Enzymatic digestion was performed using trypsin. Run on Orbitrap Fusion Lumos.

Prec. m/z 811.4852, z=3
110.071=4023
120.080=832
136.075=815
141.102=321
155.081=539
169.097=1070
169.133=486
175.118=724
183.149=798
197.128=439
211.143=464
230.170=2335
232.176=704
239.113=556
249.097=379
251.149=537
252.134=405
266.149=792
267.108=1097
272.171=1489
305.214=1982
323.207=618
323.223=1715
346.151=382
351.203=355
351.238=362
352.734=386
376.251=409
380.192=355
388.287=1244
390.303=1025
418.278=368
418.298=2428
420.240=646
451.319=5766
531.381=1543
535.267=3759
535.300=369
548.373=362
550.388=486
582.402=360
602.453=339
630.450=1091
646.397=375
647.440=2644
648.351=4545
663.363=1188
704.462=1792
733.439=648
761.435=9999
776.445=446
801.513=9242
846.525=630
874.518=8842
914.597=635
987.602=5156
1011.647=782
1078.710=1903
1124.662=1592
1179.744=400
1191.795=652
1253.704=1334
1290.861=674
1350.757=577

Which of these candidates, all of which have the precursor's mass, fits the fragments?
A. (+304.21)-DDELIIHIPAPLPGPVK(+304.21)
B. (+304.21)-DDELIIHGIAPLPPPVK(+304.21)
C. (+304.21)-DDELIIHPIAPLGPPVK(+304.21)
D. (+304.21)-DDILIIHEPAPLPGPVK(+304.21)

(+304.21)-DDILIIHEPAPLPGPVK(+304.21), listed as D. A count of matched b and y ions gives 13 for A, 5 for B, 9 for C and 18 for D.

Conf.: 99%
What each peak is:
110.071  imm. H
141.102  int PA-28
155.081  int PG
169.097  int PA
169.133  int PV-28
183.149  int PL-28
197.128  int PV
211.143  int PL
239.113  int HE-28
249.097  int HE-18
251.149  int IH
252.134  int PGP
266.149  int PAP
267.108  int HE
305.214  whole tag
351.203  int PGPV
352.734  y4^2
380.192  int IHE
420.240  b1
451.319  y1
535.267  b2
550.388  y2
647.440  y3
648.351  b3
704.462  y4
733.439  a4
761.435  b4
801.513  y5
846.525  a5
874.518  b5
914.597  y6
987.602  b6
1011.647  y7
1124.662  b7
1179.744  y9
1253.704  b8
1350.757  b9